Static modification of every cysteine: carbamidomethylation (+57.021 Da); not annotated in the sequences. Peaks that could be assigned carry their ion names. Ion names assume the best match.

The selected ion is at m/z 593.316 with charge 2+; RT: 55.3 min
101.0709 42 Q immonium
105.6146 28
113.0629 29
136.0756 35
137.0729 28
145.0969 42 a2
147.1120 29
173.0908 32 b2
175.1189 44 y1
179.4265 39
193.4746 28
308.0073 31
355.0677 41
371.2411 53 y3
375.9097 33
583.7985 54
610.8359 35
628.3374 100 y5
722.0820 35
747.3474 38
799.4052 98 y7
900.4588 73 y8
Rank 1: ATLTGNQEPVR
Estimated confidence: 99%
PTMs: none; Calculated mass: 1184.6149 Da; Backbone bonds with an ion: 6 of 10; Source protein: Uncharacterized protein (LOC112288930, A0A2K1JT75); Location: 128-138; Species: Physcomitrium patens; Observed mass: 1184.617 Da; Order not fixed by the main ion series: A1-T2, G5-N6, Q7-E8, P9-V10

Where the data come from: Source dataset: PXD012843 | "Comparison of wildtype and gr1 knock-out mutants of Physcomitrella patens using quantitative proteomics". This one is from Physcomitrium patens. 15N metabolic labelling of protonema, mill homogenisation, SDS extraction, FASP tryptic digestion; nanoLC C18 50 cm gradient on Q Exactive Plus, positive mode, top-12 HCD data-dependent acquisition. Sample conditions: material: protonema; treatment: high light; time: 1 h; mixed genotypes: wild type background (plastid roGFP2 sensor line) and gr1 knockout. Protease: trypsin. Precursors were fragmented using HCD.